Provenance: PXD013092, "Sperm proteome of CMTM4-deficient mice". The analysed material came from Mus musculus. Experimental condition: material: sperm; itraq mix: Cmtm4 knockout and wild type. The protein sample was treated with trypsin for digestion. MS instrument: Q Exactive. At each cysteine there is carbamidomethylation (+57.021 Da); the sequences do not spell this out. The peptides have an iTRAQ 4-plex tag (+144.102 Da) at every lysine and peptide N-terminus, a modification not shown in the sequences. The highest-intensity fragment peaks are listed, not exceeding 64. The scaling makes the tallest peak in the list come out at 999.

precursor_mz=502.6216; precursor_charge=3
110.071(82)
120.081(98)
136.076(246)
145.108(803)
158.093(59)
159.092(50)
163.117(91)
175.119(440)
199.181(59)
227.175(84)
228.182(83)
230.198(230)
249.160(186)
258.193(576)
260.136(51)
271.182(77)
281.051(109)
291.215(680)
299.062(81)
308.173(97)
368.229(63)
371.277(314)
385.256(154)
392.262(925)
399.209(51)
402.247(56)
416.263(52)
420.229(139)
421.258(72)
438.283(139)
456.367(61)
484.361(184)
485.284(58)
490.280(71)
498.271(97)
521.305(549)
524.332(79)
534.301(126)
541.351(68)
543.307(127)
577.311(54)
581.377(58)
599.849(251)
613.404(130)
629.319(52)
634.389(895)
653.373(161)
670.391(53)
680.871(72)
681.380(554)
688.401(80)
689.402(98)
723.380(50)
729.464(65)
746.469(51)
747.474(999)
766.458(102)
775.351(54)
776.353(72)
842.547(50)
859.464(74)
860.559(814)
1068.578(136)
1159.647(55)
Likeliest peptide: YISSQIERPIR, 0.99
Modified residues: only the fixed ones | Chemical formula: C64[13C]3H112N19[15N]O19 | Calculated monoisotopic mass: 1504.8484 Da | Bond coverage: 6 of 10 | Protein: U5 small nuclear ribonucleoprotein 200 kDa helicase (Snrnp200, Q6P4T2) | Species: Mus musculus | Measured neutral mass: 1504.843 Da | Residues the ladder does not order: S3-Q5, I6-E7, P9-I10
Identified fragments:
immonium Y 136.076
whole tag 145.108
y1-NH3 158.093
y1 175.119
y4++ 271.182
b1 308.173
y3-NH3 368.229
y3 385.256
b2 421.258
b3-H2O 490.280
y4-NH3 524.332
y9-H2O++ 534.301
y9++ 543.307
b4-H2O 577.311
y10++ 599.849
y5-NH3 653.373
b5 723.380
y6-NH3 766.458
y9-NH3 1068.578